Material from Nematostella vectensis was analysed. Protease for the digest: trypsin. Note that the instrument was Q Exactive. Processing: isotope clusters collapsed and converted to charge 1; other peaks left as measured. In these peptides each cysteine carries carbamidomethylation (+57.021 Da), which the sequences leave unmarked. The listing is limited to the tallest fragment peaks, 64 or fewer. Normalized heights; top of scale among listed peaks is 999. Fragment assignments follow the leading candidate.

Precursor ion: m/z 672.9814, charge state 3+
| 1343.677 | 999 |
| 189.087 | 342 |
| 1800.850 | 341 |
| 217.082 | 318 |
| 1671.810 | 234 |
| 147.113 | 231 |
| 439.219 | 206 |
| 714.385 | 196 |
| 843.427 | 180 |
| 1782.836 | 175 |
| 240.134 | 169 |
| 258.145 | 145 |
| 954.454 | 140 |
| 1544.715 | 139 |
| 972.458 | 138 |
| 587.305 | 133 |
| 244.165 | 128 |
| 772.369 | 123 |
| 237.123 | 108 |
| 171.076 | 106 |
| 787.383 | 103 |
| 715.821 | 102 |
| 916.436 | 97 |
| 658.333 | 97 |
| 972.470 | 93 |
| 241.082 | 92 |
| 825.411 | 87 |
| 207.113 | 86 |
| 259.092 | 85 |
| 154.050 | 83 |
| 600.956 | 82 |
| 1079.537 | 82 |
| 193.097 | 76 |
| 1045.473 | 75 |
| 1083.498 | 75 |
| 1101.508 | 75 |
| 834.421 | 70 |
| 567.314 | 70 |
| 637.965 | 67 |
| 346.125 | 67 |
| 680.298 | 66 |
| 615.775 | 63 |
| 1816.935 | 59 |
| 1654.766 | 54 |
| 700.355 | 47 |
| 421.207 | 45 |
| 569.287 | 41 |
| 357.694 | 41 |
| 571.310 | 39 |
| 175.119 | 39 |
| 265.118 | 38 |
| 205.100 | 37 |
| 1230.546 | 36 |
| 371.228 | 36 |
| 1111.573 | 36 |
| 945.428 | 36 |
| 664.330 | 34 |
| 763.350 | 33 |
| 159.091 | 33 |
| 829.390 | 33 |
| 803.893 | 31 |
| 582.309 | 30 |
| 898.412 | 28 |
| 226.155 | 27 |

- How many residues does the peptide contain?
  It has 16 residues.

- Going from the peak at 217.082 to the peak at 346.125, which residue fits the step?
  A gap of 129.043 fits glutamate (E), residue mass 129.043.

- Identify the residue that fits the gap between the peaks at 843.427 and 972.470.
  The gap is 129.043, which matches glutamate (E), residue mass 129.043.

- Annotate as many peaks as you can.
  y1 +K 147.113
y3 +YE 439.219
y4 +K 567.314
y5 +F 714.385
y5^2 357.694
y6 +E 843.427
y7 +E 972.470
y8 +E 1101.508
y9 +E 1230.546
y9^2 615.775
y10^2 +E 680.298
y11^2 +A 715.821
y12^2 +L 772.369
y13 +K 1671.810
y14 +E 1800.850
y14^3 600.956
b2 +SE 217.082
b3 +E 346.125
b5 +KL 587.305
b6 +A 658.333
b7 +E 787.383
b8 +E 916.436
b9 +E 1045.473
y2-18 258.145
y3-18 421.207
y6-18 825.411
y7-18 954.454
y8-18 1083.498
y12-18^2 763.350
y13-17 1654.766
y14-18 1782.836
b5-18 569.287
b8-18 898.412
a2 189.087
internal EE-18 241.082
internal EE 259.092
internal EKL 371.228

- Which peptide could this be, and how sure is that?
  SEEKLAEEEEEFKYEK (prob. 0.99)